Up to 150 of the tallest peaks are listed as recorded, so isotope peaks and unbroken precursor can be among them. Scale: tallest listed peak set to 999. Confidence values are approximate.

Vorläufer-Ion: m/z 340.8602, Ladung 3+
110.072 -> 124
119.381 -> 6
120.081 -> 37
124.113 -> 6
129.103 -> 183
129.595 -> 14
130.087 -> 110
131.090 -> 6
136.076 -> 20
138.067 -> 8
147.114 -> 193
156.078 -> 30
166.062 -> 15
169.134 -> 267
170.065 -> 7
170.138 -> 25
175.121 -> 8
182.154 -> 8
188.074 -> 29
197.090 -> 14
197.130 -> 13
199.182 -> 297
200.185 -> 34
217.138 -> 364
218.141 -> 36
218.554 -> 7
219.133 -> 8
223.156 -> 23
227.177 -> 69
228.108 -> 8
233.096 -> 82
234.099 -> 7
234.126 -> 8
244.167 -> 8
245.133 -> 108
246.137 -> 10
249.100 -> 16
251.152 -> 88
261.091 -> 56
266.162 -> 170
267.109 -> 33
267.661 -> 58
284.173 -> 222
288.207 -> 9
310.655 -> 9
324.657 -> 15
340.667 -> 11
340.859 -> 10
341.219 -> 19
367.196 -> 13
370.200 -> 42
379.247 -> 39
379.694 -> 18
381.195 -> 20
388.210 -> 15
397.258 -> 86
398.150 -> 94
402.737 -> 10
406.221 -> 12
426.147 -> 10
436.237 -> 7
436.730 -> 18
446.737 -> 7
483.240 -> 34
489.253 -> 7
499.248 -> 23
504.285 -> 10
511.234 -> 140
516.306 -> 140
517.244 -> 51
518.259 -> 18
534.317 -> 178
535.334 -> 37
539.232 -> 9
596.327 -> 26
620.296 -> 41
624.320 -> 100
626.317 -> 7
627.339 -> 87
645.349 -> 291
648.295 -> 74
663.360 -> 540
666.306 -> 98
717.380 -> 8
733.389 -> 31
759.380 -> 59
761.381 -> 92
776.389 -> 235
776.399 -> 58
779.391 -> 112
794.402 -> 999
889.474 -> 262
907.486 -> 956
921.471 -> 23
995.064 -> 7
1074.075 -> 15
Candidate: ILMEHIHK
Chance of being right: 0.99
Elemental formula: C46H77N13O11S
Mass error: +0.1 ppm
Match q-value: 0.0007
Protein match: Large ribosomal subunit protein eL19 (RPL19, P84098)
Order not fixed by the main ion series: none
Fragment annotation:
| m/z | ion |
|---|---|
| 794.40 | y6 |
| 907.49 | y7 |
| 663.36 | y5 |
| 217.14 | internal LM-CO |
| 199.18 | a2 |
| 645.35 | y5-H2O |
| 889.47 | y7-H2O |
| 776.39 | y6-H2O |
| 284.17 | y2 |
| 147.11 | y1 |
| 129.10 | y1-H2O |
| 534.32 | y4 |
| 266.16 | y2-H2O |
| 511.23 | internal LMEH |
| 516.31 | y4-H2O |
| 110.07 | imm H |
| 130.09 | y1-NH3 |
| 245.13 | internal LM |
| 624.32 | b5 |
| 398.15 | internal MEH |
| 251.15 | internal HI |
| 397.26 | y3 |
| 233.10 | internal ME-CO |
| 227.18 | b2 |
| 267.66 | y4²⁺ |
| 261.09 | internal ME |
| 379.25 | y3-H2O |
| 218.14 | internal LM-CO iso1 |
| 200.19 | a2 iso1 |
| 267.11 | internal EH |
| 596.33 | a5 |
| 223.16 | internal HI-CO |
| 249.10 | internal EH-H2O |
| 388.21 | internal HIH |
| 246.14 | internal LM iso1 |
| 340.86 | precursor³⁺ |
| 234.10 | internal ME-CO iso1 |
| 131.09 | y1-NH3 iso1 |

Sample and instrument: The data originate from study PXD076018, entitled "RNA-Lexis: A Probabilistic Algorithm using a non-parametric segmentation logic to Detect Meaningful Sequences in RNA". Derived from Homo sapiens. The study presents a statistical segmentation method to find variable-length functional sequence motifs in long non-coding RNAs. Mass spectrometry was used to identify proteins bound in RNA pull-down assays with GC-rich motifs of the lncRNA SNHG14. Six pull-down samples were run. Proteins were proteolysed with trypsin. Measured on Orbitrap Exploris 480. Note that fragments of known charge are reported as if singly charged.